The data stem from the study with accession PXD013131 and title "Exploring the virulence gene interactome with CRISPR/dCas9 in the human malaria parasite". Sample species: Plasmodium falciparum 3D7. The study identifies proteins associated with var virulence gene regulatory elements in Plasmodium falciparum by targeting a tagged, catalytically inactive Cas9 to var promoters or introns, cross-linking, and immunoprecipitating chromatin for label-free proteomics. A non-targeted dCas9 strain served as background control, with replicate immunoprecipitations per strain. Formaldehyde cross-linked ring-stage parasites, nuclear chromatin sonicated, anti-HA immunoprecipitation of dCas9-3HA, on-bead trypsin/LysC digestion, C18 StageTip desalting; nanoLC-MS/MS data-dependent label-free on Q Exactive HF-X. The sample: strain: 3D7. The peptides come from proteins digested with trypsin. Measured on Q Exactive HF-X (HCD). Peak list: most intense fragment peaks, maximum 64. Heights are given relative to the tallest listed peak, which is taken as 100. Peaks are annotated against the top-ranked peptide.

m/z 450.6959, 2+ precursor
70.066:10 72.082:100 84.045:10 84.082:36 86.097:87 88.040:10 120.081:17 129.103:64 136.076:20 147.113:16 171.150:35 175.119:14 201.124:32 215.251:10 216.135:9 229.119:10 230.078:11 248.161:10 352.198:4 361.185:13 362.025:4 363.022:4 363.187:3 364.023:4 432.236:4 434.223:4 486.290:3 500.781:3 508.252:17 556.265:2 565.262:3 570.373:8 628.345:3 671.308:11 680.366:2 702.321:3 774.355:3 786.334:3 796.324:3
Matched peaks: imm. E-18 at 84.045; imm. D at 88.040; imm. F at 120.081; imm. Y at 136.076; y1 at 175.119; b2 at 230.078; y3 at 361.185; y4 at 508.252; y5 at 671.308; y6 at 786.334
Interpretation: NDYFGER
Assignment confidence: 0.99
Molecular formula: C39H53N11O14; Error: -0.1 ppm; Share of listed intensity explained: 21%; Source protein: cGMP-dependent protein kinase (PKG, Q8I719); Taxon: Plasmodium falciparum; Residues whose order the peaks leave open: G5-E6